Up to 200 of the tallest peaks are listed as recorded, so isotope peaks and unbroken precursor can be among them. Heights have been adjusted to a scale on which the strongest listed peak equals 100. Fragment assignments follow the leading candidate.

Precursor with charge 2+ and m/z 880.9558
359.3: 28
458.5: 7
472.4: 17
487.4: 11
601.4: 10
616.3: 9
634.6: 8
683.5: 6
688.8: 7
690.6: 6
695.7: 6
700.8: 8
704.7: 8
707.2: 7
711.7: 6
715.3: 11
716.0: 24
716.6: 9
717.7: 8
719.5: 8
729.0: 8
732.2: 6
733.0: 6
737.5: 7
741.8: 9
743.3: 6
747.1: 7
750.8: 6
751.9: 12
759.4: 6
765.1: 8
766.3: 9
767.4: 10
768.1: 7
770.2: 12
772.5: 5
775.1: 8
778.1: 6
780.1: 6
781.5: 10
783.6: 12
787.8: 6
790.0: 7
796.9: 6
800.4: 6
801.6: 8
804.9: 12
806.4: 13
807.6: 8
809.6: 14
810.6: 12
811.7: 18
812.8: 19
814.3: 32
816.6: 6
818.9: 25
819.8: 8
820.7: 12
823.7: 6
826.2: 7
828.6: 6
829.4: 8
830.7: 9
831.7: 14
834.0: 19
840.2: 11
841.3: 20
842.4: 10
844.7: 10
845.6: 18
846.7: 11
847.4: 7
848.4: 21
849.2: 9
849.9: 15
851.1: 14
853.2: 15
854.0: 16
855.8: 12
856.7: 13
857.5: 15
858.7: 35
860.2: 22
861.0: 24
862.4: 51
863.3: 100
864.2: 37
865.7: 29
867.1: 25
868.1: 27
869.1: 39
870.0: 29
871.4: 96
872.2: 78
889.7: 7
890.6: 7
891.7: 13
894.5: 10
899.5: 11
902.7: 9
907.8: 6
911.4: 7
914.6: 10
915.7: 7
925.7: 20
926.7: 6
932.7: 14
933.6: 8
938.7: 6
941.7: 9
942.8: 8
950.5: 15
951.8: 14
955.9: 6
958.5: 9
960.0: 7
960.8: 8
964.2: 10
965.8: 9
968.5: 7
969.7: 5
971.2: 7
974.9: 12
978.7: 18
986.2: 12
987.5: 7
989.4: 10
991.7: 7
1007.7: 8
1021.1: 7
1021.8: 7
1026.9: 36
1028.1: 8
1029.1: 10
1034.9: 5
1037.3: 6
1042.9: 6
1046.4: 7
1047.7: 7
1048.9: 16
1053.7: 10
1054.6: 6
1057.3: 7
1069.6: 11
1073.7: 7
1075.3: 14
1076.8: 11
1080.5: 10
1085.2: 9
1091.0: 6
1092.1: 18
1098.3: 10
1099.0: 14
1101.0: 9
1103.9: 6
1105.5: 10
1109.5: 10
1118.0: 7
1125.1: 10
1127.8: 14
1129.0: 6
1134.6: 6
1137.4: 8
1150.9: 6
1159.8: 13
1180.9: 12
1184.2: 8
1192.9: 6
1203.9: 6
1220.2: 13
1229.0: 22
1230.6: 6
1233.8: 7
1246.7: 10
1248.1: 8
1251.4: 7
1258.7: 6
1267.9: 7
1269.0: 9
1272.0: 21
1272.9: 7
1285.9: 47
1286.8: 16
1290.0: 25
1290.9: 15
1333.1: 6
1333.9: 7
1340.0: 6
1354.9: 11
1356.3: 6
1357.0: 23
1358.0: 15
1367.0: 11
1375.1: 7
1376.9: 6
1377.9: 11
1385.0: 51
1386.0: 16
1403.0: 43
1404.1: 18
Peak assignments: 359.3: y3+ | 458.5: b5-H2O+ | 472.4: y4+ | 634.6: b7+ | 811.7: y7+ | 872.2: p-H2O++ | 907.8: y8-H2O+ | 925.7: y8+ | 926.7: y8+ 13C | 932.7: b10-H2O+ | 1026.9: y9+ | 1047.7: b11+ | 1127.8: y10+ | 1129.0: y10+ 13C | 1159.8: b12-NH3+ | 1229.0: y11+ | 1267.9: y12-H2O+ | 1285.9: y12+ | 1286.8: y12+ 13C | 1290.0: b13+ | 1290.9: b13+ 13C | 1357.0: y13+ | 1358.0: y13+ 13C | 1385.0: b14-H2O+ | 1403.0: b14+ | 1404.1: b14+ 13C
Proposed sequence: FGTVAGTTTNPEIIPDK
Match probability: 99%
Other candidates: none in contention
Formula: C78H125N19O27; Calculated monoisotopic mass: 1759.8992 Da; Share of listed intensity explained: 21%; Cleavages seen: 10 of 16; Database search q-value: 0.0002; Source protein: Glycosyltransferase (RRA1-2, D8TBY6); Protein positions: 127-143; Species: Selaginella moellendorffii; Measured neutral mass: 1759.897 Da; Stretches of unproven order: F1-V4, E12-I13, P15-K17

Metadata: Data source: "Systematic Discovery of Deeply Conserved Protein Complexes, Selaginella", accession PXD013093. Sampled organism(s): Selaginella moellendorffii. Conditions of this sample: run type: fraction series; material: green tissue; extract: native protein extract, size exclusion chromatography; fraction: SEC fraction 04. The protease here was trypsin. Which instrument? Orbitrap Fusion Lumos. The fragment scans are low resolution (about ±0.5 m/z).